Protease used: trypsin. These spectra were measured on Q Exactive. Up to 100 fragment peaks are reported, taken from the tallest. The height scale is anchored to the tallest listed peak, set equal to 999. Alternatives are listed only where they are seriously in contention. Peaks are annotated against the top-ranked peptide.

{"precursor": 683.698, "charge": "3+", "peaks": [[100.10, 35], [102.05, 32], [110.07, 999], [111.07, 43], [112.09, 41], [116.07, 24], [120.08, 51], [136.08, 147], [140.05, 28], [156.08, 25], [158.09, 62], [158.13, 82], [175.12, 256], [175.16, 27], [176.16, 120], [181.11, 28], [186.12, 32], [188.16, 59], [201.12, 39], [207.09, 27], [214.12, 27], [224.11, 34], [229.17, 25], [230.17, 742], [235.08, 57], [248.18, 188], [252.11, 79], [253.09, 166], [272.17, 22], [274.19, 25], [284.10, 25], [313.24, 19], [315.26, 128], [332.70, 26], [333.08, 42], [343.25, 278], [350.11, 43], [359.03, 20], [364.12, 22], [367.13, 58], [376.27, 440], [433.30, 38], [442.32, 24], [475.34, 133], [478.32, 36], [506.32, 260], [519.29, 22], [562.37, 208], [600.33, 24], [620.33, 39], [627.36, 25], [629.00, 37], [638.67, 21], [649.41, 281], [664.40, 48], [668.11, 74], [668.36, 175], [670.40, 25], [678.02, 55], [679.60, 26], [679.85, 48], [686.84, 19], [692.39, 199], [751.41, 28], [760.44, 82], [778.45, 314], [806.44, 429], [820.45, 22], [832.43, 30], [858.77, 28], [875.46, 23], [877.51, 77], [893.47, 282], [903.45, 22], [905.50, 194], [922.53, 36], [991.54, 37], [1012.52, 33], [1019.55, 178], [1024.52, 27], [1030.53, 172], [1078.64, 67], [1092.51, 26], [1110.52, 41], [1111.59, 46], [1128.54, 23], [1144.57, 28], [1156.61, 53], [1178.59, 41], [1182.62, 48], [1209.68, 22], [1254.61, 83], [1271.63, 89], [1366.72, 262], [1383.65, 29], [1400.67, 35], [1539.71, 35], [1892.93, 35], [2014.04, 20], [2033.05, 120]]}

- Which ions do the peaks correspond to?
  imm E 102.05 | imm H 110.07 | imm H iso1 111.07 | imm Y 136.08 | int(NV-CO) 186.12 | int(NV) 214.12 | int(NH-CO) 224.11 | intact tag 230.17 | int(NH) 252.11 | int(HD) 253.09 | a1 315.26 | b1 343.25 | int(NHD) 367.13 | y1 376.27 | y2 475.34 | a2 478.32 | b2 506.32 | y3 562.37 | y4 649.41 | a3 664.40 | prec-NH3+++ 678.02 | b3 692.39 | y5-H2O 760.44 | y5 778.45 | b4 806.44 | y6-H2O 875.46 | a5 877.51 | y6 893.47 | b5 905.50 | y7-H2O 1012.52 | b6 1019.55 | y7 1030.53 | y8 1144.57 | b7 1156.61 | b8-NH3 1254.61 | b8 1271.63 | b9-NH3 1383.65 | b9 1400.67

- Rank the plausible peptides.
  1. (tmt)-LYWNVNHDESSVK(tmt) - 0.99

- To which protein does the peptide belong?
  DOMON domain-containing protein (NEMVEDRAFT_v1g93717, A7RU62), residues 9 to 21.

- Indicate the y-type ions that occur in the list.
  y1, y2, y3, y4, y5, y6, y7 and y8.